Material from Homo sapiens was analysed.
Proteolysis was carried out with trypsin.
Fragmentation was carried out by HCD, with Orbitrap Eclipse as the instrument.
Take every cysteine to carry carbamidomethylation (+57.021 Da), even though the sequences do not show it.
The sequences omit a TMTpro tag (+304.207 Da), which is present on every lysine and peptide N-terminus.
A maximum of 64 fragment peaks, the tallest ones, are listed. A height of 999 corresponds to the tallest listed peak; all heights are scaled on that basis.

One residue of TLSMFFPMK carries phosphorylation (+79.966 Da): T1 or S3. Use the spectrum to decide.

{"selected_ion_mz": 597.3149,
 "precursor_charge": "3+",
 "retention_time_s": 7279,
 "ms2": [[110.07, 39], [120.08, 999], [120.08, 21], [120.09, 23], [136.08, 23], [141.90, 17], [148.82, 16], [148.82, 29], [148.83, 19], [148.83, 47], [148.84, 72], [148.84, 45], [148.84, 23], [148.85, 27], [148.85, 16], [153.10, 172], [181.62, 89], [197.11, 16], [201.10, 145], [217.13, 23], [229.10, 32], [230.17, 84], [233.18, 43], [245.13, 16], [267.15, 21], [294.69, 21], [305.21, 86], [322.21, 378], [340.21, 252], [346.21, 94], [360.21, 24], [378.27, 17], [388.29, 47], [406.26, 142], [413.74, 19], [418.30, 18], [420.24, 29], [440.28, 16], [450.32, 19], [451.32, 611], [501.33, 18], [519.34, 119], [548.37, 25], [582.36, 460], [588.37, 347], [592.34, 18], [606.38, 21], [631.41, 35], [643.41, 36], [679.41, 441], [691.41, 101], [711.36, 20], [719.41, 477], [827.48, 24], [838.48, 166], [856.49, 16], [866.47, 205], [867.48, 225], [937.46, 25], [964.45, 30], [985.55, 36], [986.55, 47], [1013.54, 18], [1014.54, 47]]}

Ion(s) b1 at 406.26 and b2 at 519.34: match for S3, no match for T1. Site assignment: S3 (TLS[+79.9663]MFFPMK).

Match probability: 99%
Fragment matches: 120.08 F immonium; 201.10 internal PM-CO; 217.13 internal FP-CO; 229.10 internal PM; 245.13 internal FP; 305.21 cleaved tag; 340.21 y3^2; 378.27 a1; 406.26 b1; 413.74 y4^2; 451.32 y1; 501.33 b2-H2O; 519.34 b2; 582.36 y2; 588.37 b3-H3PO4; 679.41 y3; 719.41 b4-H3PO4; 866.47 b5-H3PO4; 867.48 b5-H3PO4 iso1; 964.45 b5; 1013.54 b6-H3PO4